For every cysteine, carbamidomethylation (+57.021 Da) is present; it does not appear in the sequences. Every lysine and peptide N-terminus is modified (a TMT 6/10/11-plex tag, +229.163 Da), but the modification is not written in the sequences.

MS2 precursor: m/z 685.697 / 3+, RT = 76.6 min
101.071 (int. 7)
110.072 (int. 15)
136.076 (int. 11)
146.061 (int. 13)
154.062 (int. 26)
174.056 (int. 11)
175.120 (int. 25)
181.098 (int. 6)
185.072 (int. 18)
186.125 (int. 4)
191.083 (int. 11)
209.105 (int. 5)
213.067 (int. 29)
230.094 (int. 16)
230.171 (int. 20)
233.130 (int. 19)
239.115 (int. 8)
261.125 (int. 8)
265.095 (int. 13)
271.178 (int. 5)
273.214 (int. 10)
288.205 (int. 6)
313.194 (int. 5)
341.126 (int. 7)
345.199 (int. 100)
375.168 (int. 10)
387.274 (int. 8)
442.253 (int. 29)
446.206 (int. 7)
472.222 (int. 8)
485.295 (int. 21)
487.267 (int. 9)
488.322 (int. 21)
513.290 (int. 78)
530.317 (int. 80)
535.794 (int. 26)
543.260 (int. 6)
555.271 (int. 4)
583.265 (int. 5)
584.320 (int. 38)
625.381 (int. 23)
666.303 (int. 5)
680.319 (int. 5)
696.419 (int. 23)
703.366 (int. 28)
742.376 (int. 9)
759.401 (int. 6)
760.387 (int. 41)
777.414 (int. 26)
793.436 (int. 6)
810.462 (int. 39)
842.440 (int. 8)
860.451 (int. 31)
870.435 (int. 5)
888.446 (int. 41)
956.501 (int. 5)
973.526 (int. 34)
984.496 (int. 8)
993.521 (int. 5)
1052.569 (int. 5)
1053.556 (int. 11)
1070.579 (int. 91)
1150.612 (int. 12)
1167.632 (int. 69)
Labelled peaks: 175.12 (y1), 288.21 (y2), 387.27 (y3), 488.32 (y4), 625.38 (y5), 313.19 (y5^2+), 696.42 (y6), 810.46 (y7), 973.53 (y8), 487.27 (y8^2+), 1070.58 (y9), 535.79 (y9^2+), 1167.63 (y10), 584.32 (y10^2+), 345.20 (b1), 442.25 (b2), 513.29 (b3), 703.37 (b4), 760.39 (b5), 888.45 (b6), 271.18 (y2-NH3), 793.44 (y7-NH3), 956.50 (y8-NH3), 1052.57 (y9-H2O), 1053.56 (y9-NH3), 1150.61 (y10-NH3), 742.38 (b5-H2O), 870.44 (b6-H2O), 485.30 (a3), 860.45 (a6), 209.11 (int(AH)), 233.13 (int(PY-CO)), 239.12 (int(HT)), 261.13 (int(PY)), 375.17 (int(PYN)), 446.21 (int(PYNA)), 472.22 (int(PPYN)), 543.26 (int(PPYNA)), 583.27 (int(PYNAH)), 680.32 (int(PPYNAH)), 101.07 (imm. Q), 110.07 (imm. H), 136.08 (imm. Y), 230.17 (whole tag)
Plausible peptides:
1. DPAW(kyn)GQPPYNAHTVLR [highly likely, 90%]
Chemical formula: C90[13C]4H140N25[15N]O26; Monoisotopic mass: 2054.0537 Da; Explained intensity: 76%; Bonds covered: 15 of 15; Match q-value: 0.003

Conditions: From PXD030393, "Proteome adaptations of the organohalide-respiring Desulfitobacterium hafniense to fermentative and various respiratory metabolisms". The analysed material came from Desulfitobacterium hafniense DCB-2. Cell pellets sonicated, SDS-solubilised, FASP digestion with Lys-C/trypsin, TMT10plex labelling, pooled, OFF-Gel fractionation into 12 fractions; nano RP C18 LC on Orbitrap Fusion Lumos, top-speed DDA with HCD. Sample details: strain: DCB-2; material: cells; extract: OFF-Gel peptide fraction; fraction: 10. Enzymatic digestion was performed using trypsin. MS/MS on Orbitrap Fusion Lumos, fragmentation by HCD.